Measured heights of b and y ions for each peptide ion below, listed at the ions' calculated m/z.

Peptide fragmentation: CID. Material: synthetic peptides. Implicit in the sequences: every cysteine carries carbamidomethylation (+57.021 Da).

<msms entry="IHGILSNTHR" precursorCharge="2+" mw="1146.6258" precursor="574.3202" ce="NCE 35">
<m_z>1034.549 973.521 897.490 840.469 836.462 735.415 727.385 621.372 614.300 534.340 527.268 517.778 487.264 449.249 421.256 418.735 413.226 368.211 364.196 312.178 311.190 308.172 307.654 251.150 175.119</m_z>
<abundance>1 10 100 8 2 2 34 2 21 15 6 53 4 5 13 1 4 1 1 3 1 11 1 38 5</abundance>
<ion>"y(9)" "b(9)" "y(8)" "y(7)" "b(8)" "b(7)" "y(6)" "b(6)" "y(5)" "b(5)" "y(4)" "y(9)²⁺" "b(9)²⁺" "y(8)²⁺" "b(4)" "b(8)²⁺" "y(3)" "b(7)²⁺" "y(6)²⁺" "y(2)" "b(6)²⁺" "b(3)" "y(5)²⁺" "b(2)" "y(1)"</ion>
</msms>

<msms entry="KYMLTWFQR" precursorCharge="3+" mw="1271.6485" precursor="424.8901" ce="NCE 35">
<m_z>970.486 850.457 823.417 737.373 637.338 636.325 549.776 536.290 491.252 485.746 450.246 425.732 412.212 369.190 319.173 318.666 303.178 292.166 268.649 225.627 212.107 175.119 152.092</m_z>
<abundance>1 1 11 2 57 32 6 18 1 19 87 1 61 14 100 100 28 2 1 27 1 3 1</abundance>
<ion>"b(7)" "y(6)" "b(6)" "y(5)" "b(5)" "y(4)" "b(8)²⁺" "b(4)" "y(7)²⁺" "b(7)²⁺" "y(3)" "y(6)²⁺" "b(6)²⁺" "y(5)²⁺" "b(5)²⁺" "y(4)²⁺" "y(2)" "b(2)" "b(4)²⁺" "y(3)²⁺" "b(3)²⁺" "y(1)" "y(2)²⁺"</ion>
</msms>

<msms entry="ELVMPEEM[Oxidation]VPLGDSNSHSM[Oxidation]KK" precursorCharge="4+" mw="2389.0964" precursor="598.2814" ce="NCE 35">
<m_z>1415.695 1316.626 1219.574 1171.537 1106.490 1074.492 1074.485 1058.455 1049.468 1024.958 975.416 959.438 941.422 934.441 847.409 846.390 828.381 781.869 754.359 748.671 733.366 716.664 708.351 699.338 683.641 658.817 646.334 639.961 610.290 607.610 570.296 564.596 553.748 525.238 521.582 509.275 473.243 472.570 467.724 439.547 424.208 422.243 407.196 369.501 367.187 350.494 342.202 312.152 283.141 275.208 255.141 245.127 243.134 216.116</m_z>
<abundance>1 1 1 1 1 9 9 1 1 1 17 2 1 1 4 2 3 8 3 4 8 19 15 5 46 100 2 7 5 1 11 8 13 4 6 2 12 7 4 76 2 4 1 1 1 1 5 1 1 1 1 1 3 1</abundance>
<ion>"y(13)" "y(12)" "y(11)" "b(10)" "y(10)" "y(19)²⁺" "b(9)" "b(19)²⁺" "y(9)" "y(18)²⁺" "b(8)" "y(17)²⁺" "b(17)²⁺" "y(8)" "y(7)" "y(15)²⁺" "b(7)" "y(14)²⁺" "y(20)³⁺" "b(20)³⁺" "y(6)" "y(19)³⁺" "y(13)²⁺" "b(6)" "y(18)³⁺" "y(12)²⁺" "y(5)" "y(17)³⁺" "y(11)²⁺" "y(16)³⁺" "b(5)" "y(15)³⁺" "y(10)²⁺" "y(9)²⁺" "y(14)³⁺" "y(4)" "b(4)" "y(13)³⁺" "y(8)²⁺" "y(12)³⁺" "y(7)²⁺" "y(3)" "y(11)³⁺" "y(10)³⁺" "y(6)²⁺" "y(9)³⁺" "b(3)" "y(8)³⁺" "y(7)³⁺" "y(2)" "y(4)²⁺" "y(6)³⁺" "b(2)" "y(5)³⁺"</ion>
</msms>

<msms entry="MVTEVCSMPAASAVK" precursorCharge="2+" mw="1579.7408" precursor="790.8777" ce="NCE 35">
<m_z>1449.708 1434.643 1350.639 1335.574 1264.537 1249.592 1177.505 1120.549 1106.468 1035.431 1021.481 938.378 861.450 807.338 774.418 725.357 720.305 675.823 643.377 625.299 560.275 546.325 511.244 475.287 461.206 431.229 404.250 332.164 322.192 317.218 246.181 231.116</m_z>
<abundance>1 6 8 2 4 8 7 29 3 1 100 29 37 6 24 2 12 35 91 3 24 2 1 4 13 1 10 3 1 3 1 2</abundance>
<ion>"y(14)" "b(14)" "y(13)" "b(13)" "b(12)" "y(12)" "b(11)" "y(11)" "b(10)" "b(9)" "y(10)" "b(8)" "y(9)" "b(7)" "y(8)" "y(14)²⁺" "b(6)" "y(13)²⁺" "y(7)" "y(12)²⁺" "b(5)" "y(6)" "y(10)²⁺" "y(5)" "b(4)" "y(9)²⁺" "y(4)" "b(3)" "y(7)²⁺" "y(3)" "y(2)" "b(2)"</ion>
</msms>

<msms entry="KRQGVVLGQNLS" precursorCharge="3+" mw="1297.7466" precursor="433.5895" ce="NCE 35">
<m_z>966.584 838.526 781.504 730.409 668.420 631.341 597.359 585.833 569.352 540.817 518.257 483.796 470.283 461.235 391.256 334.714 333.177 285.203 285.180 235.645 219.134 207.135 143.105</m_z>
<abundance>1 1 1 1 1 1 100 1 1 69 1 2 1 1 4 3 1 1 1 1 1 1 1</abundance>
<ion>"b(9)" "b(8)" "b(7)" "y(7)" "b(6)" "y(6)" "b(11)²⁺" "y(11)²⁺" "b(5)" "b(10)²⁺" "y(5)" "b(9)²⁺" "b(4)" "y(4)" "b(7)²⁺" "b(6)²⁺" "y(3)" "b(2)" "b(5)²⁺" "b(4)²⁺" "y(2)" "b(3)²⁺" "b(2)²⁺"</ion>
</msms>

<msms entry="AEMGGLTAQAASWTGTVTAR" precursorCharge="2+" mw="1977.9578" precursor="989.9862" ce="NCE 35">
<m_z>1804.853 1733.816 1647.845 1632.769 1590.823 1533.802 1533.700 1432.653 1420.718 1375.631 1319.670 1274.583 1248.633 1120.575 1088.504 1049.537 1001.472 978.500 954.468 930.435 891.468 889.946 859.398 824.426 767.405 731.339 705.389 660.339 660.302 604.341 559.254 547.320 525.272 446.272 446.170 389.149 347.204 332.127</m_z>
<abundance>6 3 4 18 6 11 11 14 40 16 39 30 54 54 22 73 10 52 27 45 100 33 36 22 7 18 62 11 11 31 6 7 4 11 11 2 15 1</abundance>
<ion>"b(19)" "b(18)" "y(17)" "b(17)" "y(16)" "y(15)" "b(16)" "b(15)" "y(14)" "b(14)" "y(13)" "b(13)" "y(12)" "y(11)" "b(12)" "y(10)" "b(11)" "y(9)" "y(19)²⁺" "b(10)" "y(8)" "y(18)²⁺" "b(9)" "y(17)²⁺" "y(15)²⁺" "b(8)" "y(7)" "y(13)²⁺" "b(7)" "y(6)" "b(6)" "y(5)" "y(10)²⁺" "y(4)" "b(5)" "b(4)" "y(3)" "b(3)"</ion>
</msms>

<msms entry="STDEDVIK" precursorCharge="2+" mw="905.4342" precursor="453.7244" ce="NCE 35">
<m_z>819.409 760.336 718.362 647.252 603.335 548.183 474.292 433.157 410.208 359.685 359.265 304.114 302.171 260.197 189.087 147.113</m_z>
<abundance>2 10 100 9 11 3 5 6 10 5 5 3 1 7 22 6</abundance>
<ion>"y(7)" "b(7)" "y(6)" "b(6)" "y(5)" "b(5)" "y(4)" "b(4)" "y(7)²⁺" "y(6)²⁺" "y(3)" "b(3)" "y(5)²⁺" "y(2)" "b(2)" "y(1)"</ion>
</msms>

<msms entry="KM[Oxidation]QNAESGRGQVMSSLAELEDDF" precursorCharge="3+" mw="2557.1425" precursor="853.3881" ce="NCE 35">
<m_z>1540.684 1483.662 1355.604 1302.622 1256.535 1215.531 1203.553 1197.039 1139.526 1125.495 1082.012 1077.984 1075.495 1038.463 1018.473 1017.491 985.444 960.949 951.431 920.923 896.427 877.407 862.372 860.909 848.896 838.346 805.351 804.367 767.309 760.851 718.319 717.335 651.815 638.267 602.280 589.276 538.251 525.183 518.239 509.740 404.196 403.179 396.140 295.142 281.113 276.138</m_z>
<abundance>1 1 1 1 6 2 1 27 26 9 56 1 1 5 33 74 9 100 4 3 61 2 5 11 1 17 6 18 14 25 15 37 17 23 12 2 2 8 1 2 1 1 5 1 2 1</abundance>
<ion>"y(14)" "y(13)" "y(12)" "b(12)" "y(11)" "y(22)²⁺" "b(11)" "b(22)²⁺" "b(21)²⁺" "y(10)" "b(20)²⁺" "y(20)²⁺" "b(10)" "y(9)" "b(9)" "b(19)²⁺" "y(18)²⁺" "b(18)²⁺" "y(8)" "y(17)²⁺" "b(17)²⁺" "y(16)²⁺" "b(8)" "b(16)²⁺" "y(15)²⁺" "y(7)" "b(7)" "b(15)²⁺" "y(6)" "b(14)²⁺" "b(6)" "b(13)²⁺" "b(12)²⁺" "y(5)" "b(11)²⁺" "b(5)" "b(10)²⁺" "y(4)" "b(4)" "b(9)²⁺" "b(3)" "b(7)²⁺" "y(3)" "b(5)²⁺" "y(2)" "b(2)"</ion>
</msms>

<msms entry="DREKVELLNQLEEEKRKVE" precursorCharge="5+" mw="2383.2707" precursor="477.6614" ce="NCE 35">
<m_z>1097.595 1046.548 983.552 917.505 870.468 814.454 798.915 788.462 757.384 757.089 746.413 734.394 713.390 705.055 701.370 669.872 662.041 659.420 644.349 628.341 619.342 618.658 613.330 580.320 549.301 543.305 529.273 523.777 492.280 489.932 467.916 459.256 446.917 435.738 429.902 409.223 401.178 394.735 387.215 379.196 375.224 366.536 349.521 330.214 328.522 314.674 290.828 272.135 266.166 265.140 247.129 210.119 201.093 188.116 148.060</m_z>
<abundance>1 1 1 1 1 1 2 1 1 1 1 4 1 1 2 4 1 2 7 2 1 1 59 43 20 1 2 100 15 1 7 20 4 28 3 12 1 3 7 3 1 5 1 15 2 2 1 1 1 1 1 1 1 1 1</abundance>
<ion>"b(9)" "y(8)" "b(8)" "y(7)" "b(7)" "y(13)²⁺" "b(13)²⁺" "y(6)" "b(6)" "y(18)³⁺" "b(18)³⁺" "b(12)²⁺" "b(17)³⁺" "y(17)³⁺" "y(11)²⁺" "b(11)²⁺" "y(16)³⁺" "y(5)" "y(10)²⁺" "b(5)" "y(15)³⁺" "b(15)³⁺" "b(10)²⁺" "y(9)²⁺" "b(9)²⁺" "y(13)³⁺" "b(4)" "y(8)²⁺" "b(8)²⁺" "b(12)³⁺" "y(11)³⁺" "y(7)²⁺" "b(11)³⁺" "b(7)²⁺" "y(10)³⁺" "b(10)³⁺" "b(3)" "y(6)²⁺" "y(9)³⁺" "b(6)²⁺" "y(3)" "b(9)³⁺" "y(8)³⁺" "y(5)²⁺" "b(8)³⁺" "b(5)²⁺" "b(7)³⁺" "b(2)" "y(4)²⁺" "b(4)²⁺" "y(2)" "b(5)³⁺" "b(3)²⁺" "y(3)²⁺" "y(1)"</ion>
</msms>